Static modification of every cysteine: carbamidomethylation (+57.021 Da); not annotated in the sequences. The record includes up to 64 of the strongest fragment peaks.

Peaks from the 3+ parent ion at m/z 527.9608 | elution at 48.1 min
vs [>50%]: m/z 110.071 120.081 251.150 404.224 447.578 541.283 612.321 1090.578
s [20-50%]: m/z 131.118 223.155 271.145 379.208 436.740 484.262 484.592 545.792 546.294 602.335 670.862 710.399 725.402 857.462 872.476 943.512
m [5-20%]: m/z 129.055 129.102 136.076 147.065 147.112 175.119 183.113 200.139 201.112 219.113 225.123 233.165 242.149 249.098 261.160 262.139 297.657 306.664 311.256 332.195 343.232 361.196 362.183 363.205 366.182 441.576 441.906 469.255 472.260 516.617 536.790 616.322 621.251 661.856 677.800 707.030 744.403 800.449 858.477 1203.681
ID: LQHLFAFLAHTQR (firm)
Monoisotopic mass: 1580.8576 Da
Matched intensity: 80%
Cleavages seen: 10 of 12
Source protein: Ubiquitin carboxyl-terminal hydrolase 38 (USP38, Q8NB14)
Measured neutral mass: 1580.861 Da
Labelled peaks:
  612.321 y5
  110.071 imm H
  541.283 y4
  1090.578 y9
  404.224 y3
  251.150 HL internal
  447.578 y11(3+)
  120.081 imm F
  271.145 y4(2+)
  223.155 HL-CO internal
  670.862 y11(2+)
  725.402 y6
  943.512 y8
  379.208 b3
  546.294 y9(2+)+i
  602.335 y10(2+)
  545.792 y9(2+)
  872.476 y7
  436.740 y7(2+)
  710.399 b6
  857.462 b7
  175.119 y1
  225.123 b2-NH3
  472.260 y8(2+)
  469.255 HLFA internal
  363.205 y6(2+)
  242.149 b2
  332.195 LFA internal
  262.139 y4-H2O(2+)
  261.160 LF internal
  233.165 LF-CO internal
  306.664 y5(2+)
  366.182 FAF internal
  219.113 FA internal
  297.657 y5-H2O(2+)
  362.183 b3-NH3
  536.790 y9-H2O(2+)
  361.196 b3-H2O
  661.856 y11-H2O(2+)

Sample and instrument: Biological source: Homo sapiens. Digestion of the proteins employed trypsin. The experiment used HCD for fragmentation.